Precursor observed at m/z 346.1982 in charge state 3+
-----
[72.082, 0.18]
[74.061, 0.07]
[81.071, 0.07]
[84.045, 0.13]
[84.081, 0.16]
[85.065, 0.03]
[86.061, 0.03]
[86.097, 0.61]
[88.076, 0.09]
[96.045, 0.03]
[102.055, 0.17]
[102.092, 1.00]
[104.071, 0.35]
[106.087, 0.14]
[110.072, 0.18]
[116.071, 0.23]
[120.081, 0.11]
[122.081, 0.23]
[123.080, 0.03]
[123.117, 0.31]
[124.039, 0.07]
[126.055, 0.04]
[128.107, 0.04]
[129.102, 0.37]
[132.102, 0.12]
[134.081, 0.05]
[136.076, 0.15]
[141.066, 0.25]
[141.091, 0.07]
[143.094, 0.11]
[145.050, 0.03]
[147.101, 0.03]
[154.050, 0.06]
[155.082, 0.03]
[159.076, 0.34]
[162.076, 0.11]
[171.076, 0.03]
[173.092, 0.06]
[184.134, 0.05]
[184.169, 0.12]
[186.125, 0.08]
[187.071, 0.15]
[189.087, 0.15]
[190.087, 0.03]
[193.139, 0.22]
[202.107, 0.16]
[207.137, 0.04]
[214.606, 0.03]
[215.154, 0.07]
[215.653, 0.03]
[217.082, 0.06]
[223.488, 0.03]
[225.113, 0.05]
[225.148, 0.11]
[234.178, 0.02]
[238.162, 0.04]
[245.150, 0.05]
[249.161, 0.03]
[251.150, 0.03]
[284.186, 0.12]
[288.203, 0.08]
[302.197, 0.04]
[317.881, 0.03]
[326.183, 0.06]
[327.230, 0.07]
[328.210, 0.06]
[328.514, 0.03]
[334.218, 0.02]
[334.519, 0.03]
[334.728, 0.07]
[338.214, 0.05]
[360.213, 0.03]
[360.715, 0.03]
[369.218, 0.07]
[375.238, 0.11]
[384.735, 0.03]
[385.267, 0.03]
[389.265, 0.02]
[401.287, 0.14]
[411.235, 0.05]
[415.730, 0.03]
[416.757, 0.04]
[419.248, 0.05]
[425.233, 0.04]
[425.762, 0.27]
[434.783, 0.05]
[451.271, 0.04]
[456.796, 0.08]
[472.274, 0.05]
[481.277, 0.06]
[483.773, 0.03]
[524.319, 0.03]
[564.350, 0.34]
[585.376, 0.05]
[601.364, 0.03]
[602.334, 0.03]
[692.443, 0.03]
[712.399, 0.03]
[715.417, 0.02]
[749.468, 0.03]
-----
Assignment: GETGKYLRL 99%
PTMs: none | Formula: C46H77N13O14 | Calculated mass: 1035.5713 Da | Error: +1.4 ppm | Matched intensity: 30% | Bonds covered: 7 of 8 | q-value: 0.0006 | Protein match: Proto-oncogene tyrosine-protein kinase Src (SRC, P12931) | Position in protein: 355-363 | Order not shown by the fragments: G1-E2
Fragment ions:
m/z 74.06: imm(T)
m/z 84.05: imm(E-H2O)
m/z 84.08: imm(K-NH3)
m/z 86.10: imm(L/I)
m/z 102.06: imm(E)
m/z 132.10: y(1)
m/z 136.08: imm(Y)
m/z 159.08: a(2)
m/z 187.07: b(2)
m/z 288.20: y(2)
m/z 338.21: y(5)-NH3²⁺
m/z 375.24: y(6)²⁺
m/z 401.29: y(3)
m/z 416.76: y(7)-H2O²⁺
m/z 425.76: y(7)²⁺
m/z 481.28: y(8)-H2O²⁺
m/z 564.35: y(4)
m/z 692.44: y(5)
m/z 749.47: y(6)

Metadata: Taxonomy: Homo sapiens. Conditions of this sample: strain: HMy2.C1R transfected with HLA-B*40:02; material: B lymphoblastoid cells; extract: HLA class I-bound peptides (W6/32 immunoaffinity, acid elution). Protease treatment was omitted before the peptides were measured. Spectra were recorded on Q Exactive using HCD fragmentation.